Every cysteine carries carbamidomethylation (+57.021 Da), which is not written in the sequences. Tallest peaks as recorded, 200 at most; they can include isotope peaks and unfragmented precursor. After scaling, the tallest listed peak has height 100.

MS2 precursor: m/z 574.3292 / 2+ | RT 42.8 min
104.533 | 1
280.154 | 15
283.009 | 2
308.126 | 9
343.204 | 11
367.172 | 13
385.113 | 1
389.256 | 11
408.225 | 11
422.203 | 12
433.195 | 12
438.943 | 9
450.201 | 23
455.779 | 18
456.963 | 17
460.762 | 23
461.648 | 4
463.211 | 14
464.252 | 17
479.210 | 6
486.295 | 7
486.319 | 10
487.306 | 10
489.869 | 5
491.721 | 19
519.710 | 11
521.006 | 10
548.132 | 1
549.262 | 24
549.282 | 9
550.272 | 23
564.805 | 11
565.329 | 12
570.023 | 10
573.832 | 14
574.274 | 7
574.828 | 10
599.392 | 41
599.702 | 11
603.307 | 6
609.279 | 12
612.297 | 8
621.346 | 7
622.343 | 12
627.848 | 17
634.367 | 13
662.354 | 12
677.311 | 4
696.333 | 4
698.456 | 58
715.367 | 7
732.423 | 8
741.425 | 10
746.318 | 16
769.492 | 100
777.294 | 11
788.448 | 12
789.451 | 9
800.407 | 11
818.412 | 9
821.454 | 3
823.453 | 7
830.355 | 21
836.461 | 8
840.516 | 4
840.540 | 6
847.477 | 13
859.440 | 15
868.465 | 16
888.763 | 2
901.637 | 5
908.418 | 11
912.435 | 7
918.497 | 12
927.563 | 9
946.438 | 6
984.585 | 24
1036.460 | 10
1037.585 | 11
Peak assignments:
m/z 769.492: y7
m/z 698.456: y6
m/z 599.392: y5
m/z 549.262: b6
m/z 984.585: y10
m/z 450.201: b5
m/z 455.779: y9-NH3 2+
m/z 422.203: a5
m/z 565.329: parent-H2O 2+
m/z 662.354: b7
m/z 389.256: y3
m/z 308.126: b3
m/z 927.563: y9
m/z 486.295: y4
m/z 840.540: y8
Call: YGSAAVIPTLR [secure, 99%]
PTMs: none
Monoisotopic mass: 1146.6397 Da
Share of listed intensity explained: 36%
Cleavages seen: 8 of 10
Protein match: Mitochondrial carrier protein (CHLRE_16g695950v5, A0A2K3CSA9)
Neutral mass: 1146.644 Da
Order not fixed by the main ion series: T9-R11

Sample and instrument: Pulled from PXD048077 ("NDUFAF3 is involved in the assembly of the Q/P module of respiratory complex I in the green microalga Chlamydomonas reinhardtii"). In terms of species, the sample is from Chlamydomonas reinhardtii. Enzymatic digestion was performed using trypsin. The measurements were made on Q Exactive.